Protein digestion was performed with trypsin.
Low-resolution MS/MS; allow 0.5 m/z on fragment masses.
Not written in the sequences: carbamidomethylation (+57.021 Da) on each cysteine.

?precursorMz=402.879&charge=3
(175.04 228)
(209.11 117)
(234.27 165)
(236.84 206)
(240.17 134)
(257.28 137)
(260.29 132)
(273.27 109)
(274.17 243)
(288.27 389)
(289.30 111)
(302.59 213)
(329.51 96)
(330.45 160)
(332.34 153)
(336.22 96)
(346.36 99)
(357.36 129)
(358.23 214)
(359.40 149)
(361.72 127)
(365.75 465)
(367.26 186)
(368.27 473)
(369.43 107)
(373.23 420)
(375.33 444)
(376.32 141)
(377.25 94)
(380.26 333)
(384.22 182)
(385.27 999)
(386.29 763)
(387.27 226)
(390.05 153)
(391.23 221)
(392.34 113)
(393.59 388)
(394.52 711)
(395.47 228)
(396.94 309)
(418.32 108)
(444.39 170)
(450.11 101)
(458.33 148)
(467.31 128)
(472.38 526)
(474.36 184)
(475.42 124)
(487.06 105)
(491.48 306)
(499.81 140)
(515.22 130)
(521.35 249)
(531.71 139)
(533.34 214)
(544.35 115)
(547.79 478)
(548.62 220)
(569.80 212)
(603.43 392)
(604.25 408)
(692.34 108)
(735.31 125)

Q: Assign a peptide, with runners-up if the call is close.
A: GSLDCAMVIIK [very high]

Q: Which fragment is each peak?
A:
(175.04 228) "?"
(209.11 117) "?"
(234.27 165) "?"
(236.84 206) "?"
(240.17 134) "b3-H2O"
(257.28 137) "?"
(260.29 132) "y2"
(273.27 109) "?"
(274.17 243) "?"
(288.27 389) "?"
(289.30 111) "?"
(302.59 213) "b6^2 or y5^2"
(329.51 96) "?"
(330.45 160) "?"
(332.34 153) "?"
(336.22 96) "?"
(346.36 99) "?"
(357.36 129) "?"
(358.23 214) "?"
(359.40 149) "?"
(361.72 127) "?"
(365.75 465) "?"
(367.26 186) "?"
(368.27 473) "b7^2"
(369.43 107) "?"
(373.23 420) "b4 or y3"
(375.33 444) "?"
(376.32 141) "?"
(377.25 94) "?"
(380.26 333) "?"
(384.22 182) "?"
(385.27 999) "?"
(386.29 763) "?"
(387.27 226) "?"
(390.05 153) "?"
(391.23 221) "?"
(392.34 113) "?"
(393.59 388) "?"
(394.52 711) "?"
(395.47 228) "?"
(396.94 309) "parent-H2O^3"
(418.32 108) "?"
(444.39 170) "?"
(450.11 101) "?"
(458.33 148) "?"
(467.31 128) "?"
(472.38 526) "y4"
(474.36 184) "b9^2"
(475.42 124) "?"
(487.06 105) "?"
(491.48 306) "?"
(499.81 140) "?"
(515.22 130) "b5-H2O"
(521.35 249) "?"
(531.71 139) "?"
(533.34 214) "?"
(544.35 115) "?"
(547.79 478) "?"
(548.62 220) "?"
(569.80 212) "?"
(603.43 392) "y5"
(604.25 408) "b6"
(692.34 108) "?"
(735.31 125) "b7"

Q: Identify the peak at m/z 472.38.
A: m/z 472.38 is due to y4, that is, the last 4 residues (VIIK), charge 1+.

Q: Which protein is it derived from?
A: ADP/ATP translocase (CGI_10025401, K1R0Y9), residues 251 to 261 (other genes whose proteins hold it: 4).

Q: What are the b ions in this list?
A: b6, b7 and b9.